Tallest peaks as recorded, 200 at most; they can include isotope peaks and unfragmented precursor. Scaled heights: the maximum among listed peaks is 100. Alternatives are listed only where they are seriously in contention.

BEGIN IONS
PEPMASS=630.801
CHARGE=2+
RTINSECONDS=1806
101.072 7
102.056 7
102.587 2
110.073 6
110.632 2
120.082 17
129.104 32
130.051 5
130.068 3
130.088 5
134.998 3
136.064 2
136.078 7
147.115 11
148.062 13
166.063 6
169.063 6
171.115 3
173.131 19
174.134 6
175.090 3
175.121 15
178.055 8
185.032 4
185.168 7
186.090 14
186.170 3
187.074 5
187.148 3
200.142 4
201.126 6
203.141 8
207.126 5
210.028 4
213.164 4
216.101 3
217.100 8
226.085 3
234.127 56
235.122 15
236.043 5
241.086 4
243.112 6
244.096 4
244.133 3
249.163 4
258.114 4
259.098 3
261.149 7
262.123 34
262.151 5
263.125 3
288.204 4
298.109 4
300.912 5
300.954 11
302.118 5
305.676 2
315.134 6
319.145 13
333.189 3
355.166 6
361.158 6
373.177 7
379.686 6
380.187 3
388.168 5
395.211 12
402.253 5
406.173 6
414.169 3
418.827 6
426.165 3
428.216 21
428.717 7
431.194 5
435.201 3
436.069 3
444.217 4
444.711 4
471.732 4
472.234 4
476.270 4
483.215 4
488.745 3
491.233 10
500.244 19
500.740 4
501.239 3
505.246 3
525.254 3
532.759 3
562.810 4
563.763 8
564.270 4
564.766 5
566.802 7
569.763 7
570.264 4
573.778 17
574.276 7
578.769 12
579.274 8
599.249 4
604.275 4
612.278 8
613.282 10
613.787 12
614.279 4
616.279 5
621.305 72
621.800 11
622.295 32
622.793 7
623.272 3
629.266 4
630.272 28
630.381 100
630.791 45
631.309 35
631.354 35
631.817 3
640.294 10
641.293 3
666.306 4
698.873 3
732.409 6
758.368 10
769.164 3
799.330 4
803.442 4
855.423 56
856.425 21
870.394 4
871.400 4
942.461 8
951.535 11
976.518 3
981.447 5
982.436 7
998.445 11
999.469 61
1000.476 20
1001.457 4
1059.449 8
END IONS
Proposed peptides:
1) NFGSPHPEGYR, 99%
Chemical formula: C56H77N17O17 | Intensity explained: 44% | Bonds covered: 8 of 10 | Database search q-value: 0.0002
Identified fragments: 102.06 E immonium, 110.07 H immonium, 120.08 F immonium, 136.08 Y immonium, 169.06 int EG-H2O, 175.12 y1, 187.07 int EG, 207.13 int PH-CO, 234.13 a2, 235.12 int PH, 262.12 b2, 263.13 b2 iso1, 302.12 b3-NH3, 319.15 b3, 379.69 y6 2+, 380.19 y6 2+ iso1, 388.17 b4-H2O, 395.21 y3, 406.17 b4, 428.22 y7 2+, 428.72 y7 2+ iso1, 471.73 y8 2+, 472.23 y8 2+ iso1, 491.23 y9-H2O 2+, 500.24 y9 2+, 573.78 y10 2+, 574.28 y10 2+ iso1, 604.28 y5-NH3, 621.31 y5, 622.30 precursor-NH3 2+, 622.79 precursor-NH3 2+ iso1, 623.27 b6-NH3, 640.29 b6, 641.29 b6 iso1, 758.37 y6, 855.42 y7, 856.43 y7 iso1, 942.46 y8, 982.44 y9-NH3, 999.47 y9, 1000.48 y9 iso1

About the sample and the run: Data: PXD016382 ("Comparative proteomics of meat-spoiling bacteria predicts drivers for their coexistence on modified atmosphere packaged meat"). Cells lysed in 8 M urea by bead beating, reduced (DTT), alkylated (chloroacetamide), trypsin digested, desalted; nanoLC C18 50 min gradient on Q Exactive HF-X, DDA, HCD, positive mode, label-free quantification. The peptides come from proteins digested with trypsin. Acquired on Q Exactive HF-X with HCD.